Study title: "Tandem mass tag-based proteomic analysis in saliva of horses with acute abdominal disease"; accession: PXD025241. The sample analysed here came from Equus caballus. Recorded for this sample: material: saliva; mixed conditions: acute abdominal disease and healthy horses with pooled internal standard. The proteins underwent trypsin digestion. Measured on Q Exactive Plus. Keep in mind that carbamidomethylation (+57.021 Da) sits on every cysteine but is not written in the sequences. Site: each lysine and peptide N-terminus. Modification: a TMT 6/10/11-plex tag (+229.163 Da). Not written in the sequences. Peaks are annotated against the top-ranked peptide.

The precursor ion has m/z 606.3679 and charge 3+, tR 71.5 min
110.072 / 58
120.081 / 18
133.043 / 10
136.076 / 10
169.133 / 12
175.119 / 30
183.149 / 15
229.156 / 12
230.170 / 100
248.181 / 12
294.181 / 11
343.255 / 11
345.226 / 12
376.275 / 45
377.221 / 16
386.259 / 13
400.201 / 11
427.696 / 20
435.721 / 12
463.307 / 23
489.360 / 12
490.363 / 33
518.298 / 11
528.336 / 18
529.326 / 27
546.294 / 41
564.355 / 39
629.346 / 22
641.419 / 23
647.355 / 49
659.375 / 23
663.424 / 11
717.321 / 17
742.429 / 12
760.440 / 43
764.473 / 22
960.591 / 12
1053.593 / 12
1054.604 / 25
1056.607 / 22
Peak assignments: 376.275 (y1 +K) | 463.307 (y2 +S) | 564.355 (y3 +T) | 663.424 (y4 +V) | 764.473 (y5 +T) | 960.591 (y7 +PV) | 529.326 (y8++ +P) | 647.355 (b5) | 760.440 (b6 +L) | 629.346 (b5-H2O) | 742.429 (b6-H2O) | 294.181 (internal-PPV) | 230.170 (cleaved tag)
Assignment: ASSATLPPVTVTSK
Confidence in the match: highly likely
Chemical formula: C75[13C]8H143N17[15N]2O25
Calculated mass: 1816.0712 Da
Precursor error: +5.9 ppm
Intensity explained: 45%
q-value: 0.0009
Precursor neutral mass: 1816.082 Da
Order not shown by the fragments: A1-T5, P8-V9